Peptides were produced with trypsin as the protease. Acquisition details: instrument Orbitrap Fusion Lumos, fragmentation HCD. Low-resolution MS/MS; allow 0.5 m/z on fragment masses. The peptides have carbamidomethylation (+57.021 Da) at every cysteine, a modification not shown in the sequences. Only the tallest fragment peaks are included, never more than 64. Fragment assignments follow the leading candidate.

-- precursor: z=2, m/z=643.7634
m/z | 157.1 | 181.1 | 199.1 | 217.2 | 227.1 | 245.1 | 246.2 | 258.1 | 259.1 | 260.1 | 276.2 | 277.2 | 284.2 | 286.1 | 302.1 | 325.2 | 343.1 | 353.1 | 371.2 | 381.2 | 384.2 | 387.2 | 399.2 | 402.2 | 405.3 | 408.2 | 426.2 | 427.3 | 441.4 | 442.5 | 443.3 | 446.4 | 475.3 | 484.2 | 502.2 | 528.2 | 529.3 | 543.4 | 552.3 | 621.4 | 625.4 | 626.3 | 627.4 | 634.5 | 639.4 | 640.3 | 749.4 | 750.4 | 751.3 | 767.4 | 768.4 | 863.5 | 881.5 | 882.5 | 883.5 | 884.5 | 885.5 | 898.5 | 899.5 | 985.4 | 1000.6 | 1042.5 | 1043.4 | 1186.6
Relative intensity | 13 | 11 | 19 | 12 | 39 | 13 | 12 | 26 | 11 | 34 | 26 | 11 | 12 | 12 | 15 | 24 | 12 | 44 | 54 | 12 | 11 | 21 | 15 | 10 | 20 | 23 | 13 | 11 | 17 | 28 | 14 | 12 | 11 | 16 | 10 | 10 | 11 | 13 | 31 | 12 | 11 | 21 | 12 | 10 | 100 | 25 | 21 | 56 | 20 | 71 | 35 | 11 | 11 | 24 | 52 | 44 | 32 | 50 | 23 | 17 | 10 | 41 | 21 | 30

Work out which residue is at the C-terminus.
Lysine [K].

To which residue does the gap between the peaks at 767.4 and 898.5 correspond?
Observed difference: 131.1. Matching residue: methionine (M). Residue mass: 131.0.

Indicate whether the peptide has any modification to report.
No, none.

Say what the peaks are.
276.2 [y2+ +EK] | 405.3 [y3+ +E] | 552.3 [y4+ +F] | 639.4 [y5+ +S] | 767.4 [y6+ +Q] | 898.5 [y7+ +M] | 985.4 [y8+ +S] | 1042.5 [y9+ +G] | 245.1 [b2+ +ED] | 302.1 [b3+ +G] | 258.1 [y2-H2O+] | 750.4 [y6-NH3+] | 227.1 [b2-H2O+] | 284.2 [b3-H2O+] | 371.2 [b4-H2O+] | 502.2 [b5-H2O+] | 217.2 [a2+] | 640.3 [y5+ 13C] | 751.3 [y6-NH3+ 13C] | 768.4 [y6+ 13C] | 899.5 [y7+ 13C] | 1043.4 [y9+ 13C]

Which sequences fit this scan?
1) EDGSMQSFEEK (prob. 0.99)

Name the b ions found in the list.
b2 and b3.

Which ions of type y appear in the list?
y2, y3, y4, y5, y6, y7, y8 and y9.